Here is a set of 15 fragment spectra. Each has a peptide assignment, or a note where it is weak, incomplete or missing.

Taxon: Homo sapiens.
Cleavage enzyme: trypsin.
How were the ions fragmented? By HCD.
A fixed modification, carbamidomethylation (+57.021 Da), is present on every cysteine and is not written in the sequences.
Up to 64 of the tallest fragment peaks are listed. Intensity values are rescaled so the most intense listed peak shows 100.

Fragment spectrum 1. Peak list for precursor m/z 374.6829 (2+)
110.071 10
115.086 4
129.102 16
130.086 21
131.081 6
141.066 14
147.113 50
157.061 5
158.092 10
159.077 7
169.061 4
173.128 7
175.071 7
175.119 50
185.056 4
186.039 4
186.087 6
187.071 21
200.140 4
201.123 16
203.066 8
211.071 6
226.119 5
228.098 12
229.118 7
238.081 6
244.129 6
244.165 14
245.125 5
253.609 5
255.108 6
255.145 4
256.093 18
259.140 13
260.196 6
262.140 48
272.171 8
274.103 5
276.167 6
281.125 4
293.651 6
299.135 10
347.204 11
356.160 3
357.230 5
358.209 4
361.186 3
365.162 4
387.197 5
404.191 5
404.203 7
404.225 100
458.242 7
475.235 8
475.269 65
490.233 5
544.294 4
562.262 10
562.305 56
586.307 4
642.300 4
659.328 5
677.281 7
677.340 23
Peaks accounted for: 158.092 y1-17, 159.077 a2, 169.061 b2-18, 175.071 internal N(deam)S-28, 175.119 y1, 185.056 internal N(deam)S-18, 187.071 b2, 203.066 internal N(deam)S, 256.093 b3-18, 259.140 y2-17, 274.103 b3, 276.167 y2, 347.204 y3, 387.197 y4-17, 404.225 y4
Best hit: AN(deam)SAGATR (prob. 99%)
Molecular formula: C28H49N11O13
Precursor mass error: +0.2 ppm
Bond coverage: 6 of 7
From protein: Gelsolin (GSN, P06396)
Species: Homo sapiens

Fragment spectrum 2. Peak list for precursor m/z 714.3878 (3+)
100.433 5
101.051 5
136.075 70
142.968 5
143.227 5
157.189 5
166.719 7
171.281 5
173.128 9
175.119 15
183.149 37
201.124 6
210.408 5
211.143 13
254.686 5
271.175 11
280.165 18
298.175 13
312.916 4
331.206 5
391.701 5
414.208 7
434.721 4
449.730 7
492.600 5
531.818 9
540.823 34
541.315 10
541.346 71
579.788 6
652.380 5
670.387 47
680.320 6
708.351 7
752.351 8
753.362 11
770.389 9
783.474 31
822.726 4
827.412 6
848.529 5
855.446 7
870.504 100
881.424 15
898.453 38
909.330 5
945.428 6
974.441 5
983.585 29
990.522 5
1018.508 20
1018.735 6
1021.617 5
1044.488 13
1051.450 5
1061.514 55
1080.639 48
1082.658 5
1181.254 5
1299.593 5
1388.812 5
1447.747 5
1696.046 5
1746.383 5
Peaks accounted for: 136.075 imm. Y, 173.128 internal LS-28, 175.119 y1, 183.149 internal PL-28, 201.124 internal LS, 211.143 internal PL, 271.175 y5^2, 280.165 internal PLS-18, 298.175 internal PLS, 331.206 y3, 414.208 b7^2, 449.730 b8^2, 531.818 y10-18^2, 540.823 y10^2, 541.346 y5, 579.788 b10^2, 652.380 y6-18, 670.387 y6, 753.362 b6-17, 770.389 b6, 783.474 y7, 827.412 b7, 870.504 y8, 881.424 b8-17, 898.453 b8, 983.585 y9, 1044.488 b9-17, 1061.514 b9, 1080.639 y10
Best hit: (carb)-VTFHNKGAYPLSIEPIGVR (prob. 95%)
Molecular formula: C98H153N27O27
Precursor mass error: -0.6 ppm
Bond coverage: 11 of 18
From protein: Ceruloplasmin (CP, P00450)
Species: Homo sapiens

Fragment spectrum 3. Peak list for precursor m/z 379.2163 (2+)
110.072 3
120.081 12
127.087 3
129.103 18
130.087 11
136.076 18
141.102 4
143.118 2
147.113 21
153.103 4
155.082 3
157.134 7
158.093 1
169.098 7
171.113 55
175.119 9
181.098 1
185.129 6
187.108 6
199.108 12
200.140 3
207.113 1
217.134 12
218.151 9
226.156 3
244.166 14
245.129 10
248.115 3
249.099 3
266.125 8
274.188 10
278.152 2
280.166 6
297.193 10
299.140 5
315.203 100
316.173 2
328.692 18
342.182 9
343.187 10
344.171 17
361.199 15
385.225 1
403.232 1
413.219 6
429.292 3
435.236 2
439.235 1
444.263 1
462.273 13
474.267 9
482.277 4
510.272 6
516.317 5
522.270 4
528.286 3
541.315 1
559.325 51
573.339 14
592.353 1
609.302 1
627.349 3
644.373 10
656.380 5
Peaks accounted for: 120.081 imm. F, 129.103 y1-18, 130.087 y1-17, 141.102 internal PA-28, 147.113 y1, 169.098 internal PA, 171.113 a2, 181.098 b2-18, 199.108 b2, 200.140 y2-18, 217.134 internal PF-28, 218.151 y2, 245.129 internal PF, 278.152 b3-18, 280.166 y5^2, 297.193 y3-18, 315.203 y3, 328.692 y6^2, 342.182 internal PPF, 413.219 internal PFPA, 439.235 internal PPFP, 444.263 y4-18, 462.273 y4, 510.272 internal PPFPA, 522.270 b5-18, 559.325 y5, 656.380 y6
Best hit: TPPFPAK (prob. 99%)
Molecular formula: C37H56N8O9
Precursor mass error: +1.3 ppm
Bond coverage: 6 of 6
From protein: Phosphatase and actin regulator 4 (PHACTR4, Q8IZ21)
Species: Homo sapiens

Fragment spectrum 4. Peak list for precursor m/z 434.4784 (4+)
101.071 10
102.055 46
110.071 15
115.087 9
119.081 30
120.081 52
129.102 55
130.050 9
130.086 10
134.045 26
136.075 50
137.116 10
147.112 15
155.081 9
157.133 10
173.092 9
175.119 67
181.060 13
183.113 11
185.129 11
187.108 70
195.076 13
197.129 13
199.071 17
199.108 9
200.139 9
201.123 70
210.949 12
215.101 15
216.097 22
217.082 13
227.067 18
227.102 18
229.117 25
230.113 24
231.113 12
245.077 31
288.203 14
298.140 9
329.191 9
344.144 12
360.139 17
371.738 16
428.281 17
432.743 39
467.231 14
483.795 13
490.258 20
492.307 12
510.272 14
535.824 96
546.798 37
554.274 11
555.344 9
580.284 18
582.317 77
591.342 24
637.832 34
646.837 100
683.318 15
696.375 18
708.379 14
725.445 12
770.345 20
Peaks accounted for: 102.055 imm. E, 136.075 imm. Y, 175.119 y1, 201.123 a2, 229.117 b2, 344.144 b3, 432.743 y7^2, 490.258 y8^2, 546.798 y9^2, 580.284 y5, 582.317 y10^2, 637.832 y11-18^2, 646.837 y11^2, 696.375 y12^2, 708.379 y6
Best hit: VEDVEALDRKGYNAR (prob. 99%)
Molecular formula: C73H119N23O26
Precursor mass error: +8.5 ppm
Bond coverage: 10 of 14
From protein: Glycogen phosphorylase, brain form (PYGB, P11216)
Species: Homo sapiens

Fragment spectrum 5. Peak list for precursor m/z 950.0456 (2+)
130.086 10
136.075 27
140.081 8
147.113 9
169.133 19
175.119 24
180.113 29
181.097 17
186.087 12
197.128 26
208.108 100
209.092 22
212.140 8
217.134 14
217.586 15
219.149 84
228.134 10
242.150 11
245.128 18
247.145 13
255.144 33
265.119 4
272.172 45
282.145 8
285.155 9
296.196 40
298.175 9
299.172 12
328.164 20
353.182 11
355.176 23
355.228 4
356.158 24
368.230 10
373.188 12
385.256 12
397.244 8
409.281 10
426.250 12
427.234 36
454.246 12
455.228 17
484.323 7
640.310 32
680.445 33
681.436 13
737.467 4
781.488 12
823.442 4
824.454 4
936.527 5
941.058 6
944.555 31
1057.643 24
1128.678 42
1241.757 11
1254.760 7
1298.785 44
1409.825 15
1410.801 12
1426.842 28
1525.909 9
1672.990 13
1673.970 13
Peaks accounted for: 136.075 imm. Y, 169.133 internal PV-28, 175.119 y1, 186.087 internal QG, 197.128 internal PV, 208.108 b2-18, 209.092 b2-17, 217.134 internal PF-28, 219.149 internal FV-28, 228.134 internal VQ, 242.150 internal GLA, 245.128 internal PF, 247.145 internal FV, 255.144 y2-17, 265.119 internal YT, 272.172 y2, 285.155 internal VQG, 296.196 internal PVV, 298.175 internal TPV, 299.172 internal QGL, 355.176 b3-18, 356.158 b3-17, 368.230 y3-17, 373.188 b3, 385.256 y3, 397.244 internal TPVV, 409.281 internal PVVL, 454.246 b4-18, 455.228 b4-17, 484.323 y4, 640.310 b6-17, 680.445 y6, 781.488 y7, 823.442 b8-18, 936.527 b9-18, 944.555 y8, 1057.643 y9, 1128.678 y10, 1241.757 y11, 1298.785 y12, 1409.825 y13-17, 1426.842 y13, 1525.909 y14, 1672.990 y15
Best hit: QPFVQGLALYTPVVLPR selected as M+1 (prob. 90%)
Molecular formula: C91H144N22O22
Bond coverage: 14 of 16
From protein: Angiotensinogen (AGT, P01019)
Species: Homo sapiens

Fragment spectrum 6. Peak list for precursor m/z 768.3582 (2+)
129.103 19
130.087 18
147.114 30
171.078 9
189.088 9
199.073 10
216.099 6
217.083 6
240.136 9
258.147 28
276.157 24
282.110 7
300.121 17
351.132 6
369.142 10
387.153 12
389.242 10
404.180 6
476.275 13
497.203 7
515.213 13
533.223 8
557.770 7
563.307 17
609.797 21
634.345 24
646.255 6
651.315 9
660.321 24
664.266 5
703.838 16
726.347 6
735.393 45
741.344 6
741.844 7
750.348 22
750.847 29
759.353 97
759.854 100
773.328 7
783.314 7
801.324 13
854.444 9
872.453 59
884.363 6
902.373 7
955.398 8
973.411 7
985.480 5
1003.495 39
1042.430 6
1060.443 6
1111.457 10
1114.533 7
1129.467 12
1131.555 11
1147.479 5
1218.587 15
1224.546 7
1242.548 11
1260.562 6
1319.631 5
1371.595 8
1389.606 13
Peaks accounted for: 129.103 y1-18, 130.087 y1-17, 147.114 y1, 189.088 a2, 199.073 b2-18, 216.099 internal SQ, 217.083 b2, 258.147 y2-18, 276.157 y2, 300.121 b3-18, 387.153 b4-18, 389.242 y3, 404.180 internal STSQ, 476.275 y4, 515.213 b5-18, 533.223 b5, 557.770 y10-17^2, 563.307 y5, 609.797 y11^2, 634.345 y6, 646.255 b6-18, 651.315 y12-18^2, 660.321 y12^2, 664.266 b6, 703.838 y13^2, 735.393 y7, 759.353 p-18^2, 759.854 p-18^2+i, 773.328 a7, 783.314 b7-18, 801.324 b7, 854.444 y8-18, 872.453 y8, 884.363 b8-18, 902.373 b8, 955.398 b9-18, 973.411 b9, 985.480 y9-18, 1003.495 y9, 1042.430 b10-18, 1060.443 b10, 1114.533 y10-17, 1129.467 b11-18, 1131.555 y10, 1147.479 b11, 1218.587 y11, 1242.548 b12-18, 1260.562 b12, 1319.631 y12, 1371.595 b13-18, 1389.606 b13
Best hit: ESTSQMHTASSLEK (prob. 99%)
Molecular formula: C61H102N18O26S
Precursor mass error: +5.5 ppm
Bond coverage: 13 of 13
From protein: Tumor necrosis factor ligand superfamily member 6 (FASLG, P48023)
Species: Homo sapiens

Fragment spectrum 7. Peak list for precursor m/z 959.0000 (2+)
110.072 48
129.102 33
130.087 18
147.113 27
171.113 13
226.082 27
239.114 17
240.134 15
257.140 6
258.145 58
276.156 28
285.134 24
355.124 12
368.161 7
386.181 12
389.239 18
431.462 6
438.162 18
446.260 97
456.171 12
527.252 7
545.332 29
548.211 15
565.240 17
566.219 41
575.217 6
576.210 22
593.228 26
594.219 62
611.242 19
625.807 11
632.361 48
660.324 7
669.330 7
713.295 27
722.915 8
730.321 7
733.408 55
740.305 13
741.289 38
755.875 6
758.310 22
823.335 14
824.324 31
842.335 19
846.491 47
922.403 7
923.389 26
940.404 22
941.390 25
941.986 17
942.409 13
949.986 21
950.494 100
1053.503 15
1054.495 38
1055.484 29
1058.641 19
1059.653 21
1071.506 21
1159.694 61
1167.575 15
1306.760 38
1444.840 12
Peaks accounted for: 110.072 imm. H, 129.102 y1-18, 130.087 y1-17, 147.113 y1, 171.113 internal GL, 226.082 b2-18, 239.114 internal TH, 257.140 internal HF-28, 258.145 y2-18, 276.156 y2, 285.134 internal HF, 355.124 b3-18, 386.181 internal THF, 389.239 y3, 446.260 y4, 456.171 b4-18, 527.252 b9-18^2, 545.332 y5, 593.228 b5-18, 594.219 b5-17, 611.242 b5, 632.361 y6, 733.408 y7, 740.305 b6-18, 741.289 b6-17, 755.875 b14-18^2, 758.310 b6, 842.335 b7-17, 846.491 y8, 950.494 p-17^2, 1053.503 b9-18, 1058.641 y10, 1059.653 y10+i, 1071.506 b9, 1159.694 y11, 1167.575 b10-17, 1306.760 y12
Best hit: QDETHFTVIITSVGLEK (prob. 99%)
Molecular formula: C85H137N21O29
Precursor mass error: -1.9 ppm
Bond coverage: 11 of 16
From protein: HEPACAM family member 2 (HEPACAM2, A8MVW5)
Species: Homo sapiens

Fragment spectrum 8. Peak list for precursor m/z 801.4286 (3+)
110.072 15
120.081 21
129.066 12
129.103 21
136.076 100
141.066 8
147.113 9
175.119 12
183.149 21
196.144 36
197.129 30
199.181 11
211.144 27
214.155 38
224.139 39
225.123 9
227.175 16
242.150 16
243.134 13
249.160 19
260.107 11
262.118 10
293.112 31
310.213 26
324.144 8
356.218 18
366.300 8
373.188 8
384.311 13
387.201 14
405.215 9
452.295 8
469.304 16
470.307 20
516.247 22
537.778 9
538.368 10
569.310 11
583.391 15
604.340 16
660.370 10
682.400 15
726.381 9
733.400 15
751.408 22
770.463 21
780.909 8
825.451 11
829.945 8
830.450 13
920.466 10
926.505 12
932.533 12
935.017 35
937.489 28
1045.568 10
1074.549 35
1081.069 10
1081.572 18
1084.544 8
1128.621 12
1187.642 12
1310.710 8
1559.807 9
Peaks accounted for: 110.072 imm. H, 120.081 imm. F, 129.103 y1-18, 136.076 imm. Y, 147.113 y1, 183.149 internal PL-28, 199.181 internal LI-28, 211.144 internal PL, 214.155 a2, 224.139 b2-18, 225.123 b2-17, 227.175 internal LI, 242.150 b2, 260.107 internal MQ, 293.112 internal YE, 310.213 internal PLV, 324.144 internal HW, 373.188 internal MQL, 387.201 b3-18, 405.215 b3, 516.247 b4-18, 537.778 y8^2, 569.310 internal PLVMQ, 604.340 y5, 682.400 internal PLVMQL, 726.381 b6-18, 733.400 b12^2, 751.408 y6, 825.451 b7-18, 829.945 y13^2, 830.450 y13^2+i, 920.466 y7-17, 926.505 y15-17^2, 935.017 y15^2, 937.489 y7, 1074.549 y8, 1081.069 y17^2, 1081.572 y17^2+i, 1084.544 b9-18, 1187.642 y9, 1310.710 b11-18, 1559.807 y12
Best hit: QLYEPLVMQLIHWFTNNKK (prob. 99%)
Molecular formula: C113H172N28O28S
Precursor mass error: +1.0 ppm
Bond coverage: 11 of 18
From protein: DNA-dependent protein kinase catalytic subunit (PRKDC, P78527)
Species: Homo sapiens

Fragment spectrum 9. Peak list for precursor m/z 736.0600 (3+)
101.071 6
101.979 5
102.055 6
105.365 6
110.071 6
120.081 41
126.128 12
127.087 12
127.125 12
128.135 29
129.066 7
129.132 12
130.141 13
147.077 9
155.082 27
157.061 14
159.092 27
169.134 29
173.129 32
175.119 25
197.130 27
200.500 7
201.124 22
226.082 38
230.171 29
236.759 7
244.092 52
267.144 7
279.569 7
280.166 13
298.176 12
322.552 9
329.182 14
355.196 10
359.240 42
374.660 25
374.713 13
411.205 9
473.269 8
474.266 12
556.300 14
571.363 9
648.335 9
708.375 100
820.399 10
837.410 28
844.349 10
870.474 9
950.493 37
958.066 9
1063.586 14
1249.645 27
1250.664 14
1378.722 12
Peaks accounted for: 101.071 imm. Q, 102.055 imm. E, 110.071 imm. H, 127.087 internal GP-28, 147.077 a2, 155.082 internal GP, 157.061 b2-18, 159.092 imm. W, 169.134 internal PV-28, 173.129 internal SL-28, 175.119 y1, 197.130 internal PV, 201.124 internal SL, 244.092 b3-18, 280.166 internal PVT-18, 298.176 internal PVT, 329.182 internal TVQ, 355.196 internal SLGP, 359.240 y3, 474.266 y4, 708.375 y6, 820.399 y7-17, 837.410 y7, 950.493 y8, 1063.586 y9, 1249.645 y10
Best hit: SSSLGPVTVQWLLEPHDAIR selected as M+1 (prob. 80%); else SSSLGPVTVQ(deam)WLLEPHDAIR (prob. 10%)
The 1 Da shift has two readings: isotope or deamidation.
From protein: Mucin-4 (MUC4, Q99102)
Species: Homo sapiens

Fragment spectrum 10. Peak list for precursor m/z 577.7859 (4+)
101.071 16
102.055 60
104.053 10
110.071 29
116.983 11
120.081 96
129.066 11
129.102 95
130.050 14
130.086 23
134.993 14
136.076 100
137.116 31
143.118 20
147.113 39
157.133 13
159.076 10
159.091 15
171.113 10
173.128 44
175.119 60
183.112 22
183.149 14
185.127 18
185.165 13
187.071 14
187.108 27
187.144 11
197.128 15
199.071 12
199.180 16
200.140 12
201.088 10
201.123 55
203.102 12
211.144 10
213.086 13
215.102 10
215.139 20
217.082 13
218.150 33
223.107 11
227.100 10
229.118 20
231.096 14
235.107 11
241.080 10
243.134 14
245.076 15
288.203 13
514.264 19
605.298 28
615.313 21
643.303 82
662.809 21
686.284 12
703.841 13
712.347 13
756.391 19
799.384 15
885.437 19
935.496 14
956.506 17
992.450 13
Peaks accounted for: 102.055 imm. E, 120.081 b2-17^2, 129.102 y1-18, 130.086 y1-17, 147.113 y1, 200.140 y2-18, 201.123 y2-17, 218.150 y2, 514.264 b4, 605.298 y11^2, 615.313 a5, 643.303 b5, 662.809 y12^2, 703.841 y13-17^2, 712.347 y13^2, 756.391 b6, 885.437 b7
Best hit: VREEEIEVDSRVADNSFDAK (prob. 90%)
Molecular formula: C96H154N28O38
Precursor mass error: +7.2 ppm
Bond coverage: 8 of 19
From protein: Nucleolar and coiled-body phosphoprotein 1 (NOLC1, Q14978)
Species: Homo sapiens

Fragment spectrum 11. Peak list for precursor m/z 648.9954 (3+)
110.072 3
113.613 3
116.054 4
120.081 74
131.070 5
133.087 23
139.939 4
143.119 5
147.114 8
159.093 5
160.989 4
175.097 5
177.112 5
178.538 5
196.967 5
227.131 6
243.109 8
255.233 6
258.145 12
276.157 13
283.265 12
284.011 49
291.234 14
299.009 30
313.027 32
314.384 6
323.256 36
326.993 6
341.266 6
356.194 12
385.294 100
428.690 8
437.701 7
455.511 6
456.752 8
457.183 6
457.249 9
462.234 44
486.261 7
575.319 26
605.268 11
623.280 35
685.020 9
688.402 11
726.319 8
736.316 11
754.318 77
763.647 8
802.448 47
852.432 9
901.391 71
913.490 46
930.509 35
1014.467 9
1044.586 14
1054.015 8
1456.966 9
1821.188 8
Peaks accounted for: 110.072 imm. H, 120.081 imm. F, 147.114 y1, 159.093 imm. W, 243.109 internal QN, 258.145 y2-18, 276.157 y2, 356.194 internal IQN, 456.752 y7-18^2, 457.249 y7-17^2, 462.234 y3, 575.319 y4, 605.268 b5-18, 623.280 b5, 688.402 y5, 736.316 b6-18, 754.318 b6, 802.448 y6, 901.391 b7, 913.490 y7-17, 930.509 y7, 1014.467 b8
Best hit: EEHLNMFIQNLLWEK selected as M+1 (prob. 90%)
Molecular formula: C89H134N22O25S
Bond coverage: 10 of 14

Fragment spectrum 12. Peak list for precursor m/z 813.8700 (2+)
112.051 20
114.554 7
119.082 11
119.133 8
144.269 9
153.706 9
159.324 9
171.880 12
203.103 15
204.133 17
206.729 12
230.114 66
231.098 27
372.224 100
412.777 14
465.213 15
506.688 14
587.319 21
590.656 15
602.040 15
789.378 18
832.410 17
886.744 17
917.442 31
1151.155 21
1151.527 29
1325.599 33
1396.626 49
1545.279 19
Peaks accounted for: 204.133 y2, 230.114 b2, 372.224 y4, 587.319 y6, 789.378 y8, 917.442 y9, 1151.527 y11, 1325.599 y13, 1396.626 y14
Best hit: TQASSSFQDSSQPAGK selected as M+1 (prob. 90%)
Molecular formula: C66H104N20O28
Bond coverage: 8 of 15
From protein: 28S rRNA (cytosine(4447)-C(5))-methyltransferase (NOP2, P46087)
Species: Homo sapiens

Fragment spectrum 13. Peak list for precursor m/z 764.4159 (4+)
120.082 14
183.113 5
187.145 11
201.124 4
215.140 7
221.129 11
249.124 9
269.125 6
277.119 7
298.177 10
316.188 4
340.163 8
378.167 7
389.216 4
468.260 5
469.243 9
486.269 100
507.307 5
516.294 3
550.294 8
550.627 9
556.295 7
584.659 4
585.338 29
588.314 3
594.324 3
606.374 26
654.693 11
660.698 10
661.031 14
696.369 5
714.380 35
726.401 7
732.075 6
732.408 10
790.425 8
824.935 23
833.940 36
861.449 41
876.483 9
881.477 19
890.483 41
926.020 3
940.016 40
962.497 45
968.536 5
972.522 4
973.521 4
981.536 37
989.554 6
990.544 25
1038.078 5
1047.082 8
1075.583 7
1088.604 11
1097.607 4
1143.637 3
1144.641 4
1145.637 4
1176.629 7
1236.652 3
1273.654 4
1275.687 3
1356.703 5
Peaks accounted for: 120.082 imm. F, 187.145 internal TI-28, 201.124 y2-17, 215.140 internal TI, 221.129 internal TF-28, 249.124 internal TF, 269.125 internal PGN, 277.119 internal FE, 298.177 internal TIT-18, 316.188 internal TIT, 340.163 internal PGNA, 378.167 internal TFE, 389.216 y4, 469.243 y5-17, 486.269 y5, 507.307 b4, 556.295 b15^3, 585.338 y6, 606.374 b5, 660.698 b18^3, 661.031 b18^3+i, 696.369 y7-18, 714.380 y7, 732.075 b20^3, 732.408 b20^3+i, 790.425 b14^2, 824.935 b15-18^2, 833.940 b15^2, 861.449 y8, 881.477 b16-18^2, 890.483 b16^2, 940.016 b17^2, 962.497 y9, 972.522 b9-17, 973.521 b9-17+i, 981.536 b18-18^2, 989.554 b9, 990.544 b18^2, 1038.078 b19-18^2, 1047.082 b19^2, 1075.583 y10, 1088.604 b20-18^2, 1097.607 b20^2, 1176.629 y11
Best hit: KLQHVPGTQPHLDQSIVTITFEVPGNAK (prob. 99%)
Molecular formula: C137H220N38O41
Precursor mass error: +1.5 ppm
Bond coverage: 14 of 27

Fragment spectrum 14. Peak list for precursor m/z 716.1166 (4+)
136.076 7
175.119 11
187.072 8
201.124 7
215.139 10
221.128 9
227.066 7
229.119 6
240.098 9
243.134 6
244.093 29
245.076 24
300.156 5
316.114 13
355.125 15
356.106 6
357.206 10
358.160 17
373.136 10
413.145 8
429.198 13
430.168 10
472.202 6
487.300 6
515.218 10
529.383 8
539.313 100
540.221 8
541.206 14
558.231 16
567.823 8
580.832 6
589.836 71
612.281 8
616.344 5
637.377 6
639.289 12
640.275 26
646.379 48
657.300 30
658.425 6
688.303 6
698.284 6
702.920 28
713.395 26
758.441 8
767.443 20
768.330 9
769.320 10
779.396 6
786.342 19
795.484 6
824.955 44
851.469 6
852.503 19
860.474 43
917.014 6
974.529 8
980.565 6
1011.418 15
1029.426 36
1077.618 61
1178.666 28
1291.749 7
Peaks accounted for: 175.119 y1, 187.072 internal AD, 201.124 internal VE-28, 215.139 internal IT, 227.066 internal DE-18, 229.119 internal VE, 243.134 internal EL, 244.093 internal DQ, 245.076 internal DE, 300.156 internal DLA, 316.114 internal ADE, 355.125 internal EQD-18, 358.160 internal DEL, 373.136 internal EQD, 413.145 b3-17, 429.198 internal LADE, 430.168 b3, 472.202 internal DQVE, 529.383 y4, 539.313 y9^2, 540.221 b4-18, 541.206 b4-17, 558.231 b4, 580.832 y10-18^2, 589.836 y10^2, 637.377 y11-18^2, 639.289 b5-18, 640.275 b5-17, 646.379 y11^2, 657.300 b5, 658.425 y5, 702.920 y12^2, 758.441 y13-18^2, 767.443 y13^2, 768.330 b6-18, 769.320 b6-17, 786.342 b6, 795.484 y6, 824.955 y14^2, 851.469 y15-18^2, 852.503 y7, 860.474 y15^2, 917.014 y16^2, 974.529 y17^2, 980.565 y8, 1011.418 b8-18, 1029.426 b8, 1077.618 y9, 1178.666 y10, 1291.749 y11
Best hit: QWDQVEQDLADELITPQGHEKLLR (prob. 98%)
Molecular formula: C125H197N35O42
Precursor mass error: +0.6 ppm
Bond coverage: 19 of 23
From protein: N-acetylglucosamine-1-phosphotransferase subunit gamma (GNPTG, Q9UJJ9)
Species: Homo sapiens

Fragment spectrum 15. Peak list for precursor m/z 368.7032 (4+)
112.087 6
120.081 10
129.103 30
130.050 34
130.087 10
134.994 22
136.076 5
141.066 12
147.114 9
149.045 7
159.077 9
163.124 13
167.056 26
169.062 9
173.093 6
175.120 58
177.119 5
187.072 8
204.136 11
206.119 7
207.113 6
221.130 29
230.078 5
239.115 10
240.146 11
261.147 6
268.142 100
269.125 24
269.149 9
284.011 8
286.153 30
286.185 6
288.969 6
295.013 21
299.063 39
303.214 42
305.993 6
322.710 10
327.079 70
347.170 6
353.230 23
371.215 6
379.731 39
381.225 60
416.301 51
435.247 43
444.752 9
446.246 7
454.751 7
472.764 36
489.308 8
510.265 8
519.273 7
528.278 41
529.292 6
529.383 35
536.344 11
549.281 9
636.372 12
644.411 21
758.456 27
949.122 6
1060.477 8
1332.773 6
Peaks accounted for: 112.087 imm. R-17, 159.077 internal EG-28, 169.062 internal EG-18, 175.120 y1, 187.072 internal EG, 230.078 internal ND, 268.142 b2-18, 269.125 b2-17, 286.153 b2, 303.214 y2, 322.710 y5^2, 371.215 y6-17^2, 379.731 y6^2, 381.225 b3-18, 416.301 y3, 435.247 y7-18^2, 472.764 y8^2, 510.265 b4-18, 528.278 b4, 529.383 y4, 644.411 y5, 758.456 y6
Best hit: ERLEGENDLLKR (prob. 99%)
Molecular formula: C61H106N20O22
Precursor mass error: +3.1 ppm
Bond coverage: 8 of 11
From protein: Calcium-binding and coiled-coil domain-containing protein 2 (CALCOCO2, Q13137)
Species: Homo sapiens